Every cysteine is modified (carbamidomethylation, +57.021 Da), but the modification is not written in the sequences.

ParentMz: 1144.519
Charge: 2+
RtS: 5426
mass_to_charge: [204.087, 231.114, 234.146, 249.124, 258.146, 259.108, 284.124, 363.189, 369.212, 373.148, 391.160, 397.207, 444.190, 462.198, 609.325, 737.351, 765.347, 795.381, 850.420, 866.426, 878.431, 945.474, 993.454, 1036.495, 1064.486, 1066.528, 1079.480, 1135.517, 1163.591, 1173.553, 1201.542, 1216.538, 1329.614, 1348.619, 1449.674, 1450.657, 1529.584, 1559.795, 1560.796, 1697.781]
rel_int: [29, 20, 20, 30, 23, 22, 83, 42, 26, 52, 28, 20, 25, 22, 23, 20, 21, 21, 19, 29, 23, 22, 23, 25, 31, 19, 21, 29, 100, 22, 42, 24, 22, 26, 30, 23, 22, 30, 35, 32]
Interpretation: EFNAETFTFHADICT(fo)LSEK
Confidence: 85%
Other contenders: none of these, probability 15%
PTMs: formylation on T15 | Chemical formula: C101H146N24O35S | Explained intensity: 43% | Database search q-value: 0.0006 | Taxon: Homo sapiens | Residues whose order the peaks leave open: E1-N3, T6-F7, C14-L16, S17-K19
Peak assignments: 363.189 -> y3, 765.347 -> y6, 878.431 -> y7, 993.454 -> y8, 1064.486 -> y9, 1201.542 -> y10, 1348.619 -> y11, 1449.674 -> y12, 1697.781 -> y14, 391.160 -> b3, 462.198 -> b4, 258.146 -> y2-H2O, 259.108 -> b2-H2O, 373.148 -> b3-H2O, 444.190 -> b4-H2O, 249.124 -> a2, 1135.517 -> precursor-H2O++

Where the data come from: The sample was taken from Homo sapiens. The sample: material: wound fluid; clinical group: fingertip amputation wound; treatment: silicone finger cap. The protein sample was treated with trypsin for digestion. Instrument | Q Exactive HF.